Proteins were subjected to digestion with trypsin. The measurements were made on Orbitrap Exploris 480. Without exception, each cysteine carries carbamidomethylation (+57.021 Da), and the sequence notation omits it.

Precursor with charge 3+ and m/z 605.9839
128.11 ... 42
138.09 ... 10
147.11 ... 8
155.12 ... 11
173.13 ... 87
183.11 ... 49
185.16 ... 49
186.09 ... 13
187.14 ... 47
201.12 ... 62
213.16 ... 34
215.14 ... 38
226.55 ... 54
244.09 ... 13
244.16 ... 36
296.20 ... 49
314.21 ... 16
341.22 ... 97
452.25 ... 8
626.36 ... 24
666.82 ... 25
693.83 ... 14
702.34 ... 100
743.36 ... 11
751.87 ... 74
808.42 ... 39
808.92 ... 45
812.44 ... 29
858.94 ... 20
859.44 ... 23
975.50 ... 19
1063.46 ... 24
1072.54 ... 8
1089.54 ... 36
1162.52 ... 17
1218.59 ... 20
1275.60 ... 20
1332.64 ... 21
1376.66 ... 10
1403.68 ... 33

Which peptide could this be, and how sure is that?
VTLVANENYWREPPK
Chance of being right: 0.99

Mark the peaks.
147.11: y1 | 244.16: y2 | 341.22: y3 | 626.36: y5 | 812.44: y6 | 975.50: y7 | 1089.54: y8 | 1218.59: y9 | 1332.64: y10 | 666.82: y10^2 | 1403.68: y11 | 702.34: y11^2 | 751.87: y12^2 | 808.42: y13^2 | 858.94: y14^2 | 201.12: b2 | 314.21: b3 | 452.25: y4-18 | 693.83: y11-17^2 | 743.36: y12-17^2 | 183.11: b2-18 | 296.20: b3-18 | 173.13: a2 | 185.16: internal-LV-28 | 186.09: internal-AN | 187.14: internal-TL-28 | 213.16: internal-LV | 215.14: internal-TL | 244.09: internal-NE | 808.92: y13^2 isotope | 859.44: y14^2 isotope

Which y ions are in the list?
y1, y2, y3, y5, y6, y7, y8, y9, y10, y11, y12, y13 and y14.

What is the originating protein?
ABC-type dipeptide transport system, periplasmic component (Ferpe_0761, H9UBI5), residues 269 to 283.

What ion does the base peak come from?
The peak at m/z 702.34 is y11^2: the last 11 residues (ANENYWREPPK), charge 2+.